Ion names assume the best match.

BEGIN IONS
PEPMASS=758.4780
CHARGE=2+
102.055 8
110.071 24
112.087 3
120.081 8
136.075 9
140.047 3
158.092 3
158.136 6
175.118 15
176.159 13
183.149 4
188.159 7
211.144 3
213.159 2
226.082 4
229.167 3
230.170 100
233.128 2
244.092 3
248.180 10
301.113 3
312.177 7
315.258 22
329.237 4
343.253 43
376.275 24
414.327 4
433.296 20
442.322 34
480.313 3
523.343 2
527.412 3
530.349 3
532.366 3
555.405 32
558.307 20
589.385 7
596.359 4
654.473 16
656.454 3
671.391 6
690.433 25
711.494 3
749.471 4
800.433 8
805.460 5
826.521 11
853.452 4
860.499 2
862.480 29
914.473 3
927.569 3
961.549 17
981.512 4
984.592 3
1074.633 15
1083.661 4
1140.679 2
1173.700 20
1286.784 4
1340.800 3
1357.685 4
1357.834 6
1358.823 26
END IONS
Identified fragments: 213.159 -> internal VL, 230.170 -> intact tag, 315.258 -> a1, 343.253 -> b1, 376.275 -> y1, 414.327 -> a2, 433.296 -> y2, 442.322 -> b2, 527.412 -> a3, 532.366 -> y3, 555.405 -> b3, 589.385 -> y4, 654.473 -> b4, 690.433 -> y5, 711.494 -> b5, 749.471 -> parent-18^2, 805.460 -> y6, 826.521 -> b6, 862.480 -> y7, 927.569 -> b7, 961.549 -> y8, 984.592 -> b8, 1074.633 -> y9, 1083.661 -> b9, 1140.679 -> b10, 1173.700 -> y10
Potential peptides: {"[TMT6plex]-IVLVGDTGVGK[TMT6plex]": "99%"}
Calculated mass: 1514.9438 Da | Explained intensity: 65% | Bond coverage: 10 of 10 | Protein: Uncharacterized protein (NEMVEDRAFT_v1g170518, A7SGW2) | Residues: 16-26

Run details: Origin (species): Nematostella vectensis. Sample details: material: decellularized mesoglea (extracellular matrix). The peptides result from digestion with trypsin. Instrument used: Q Exactive.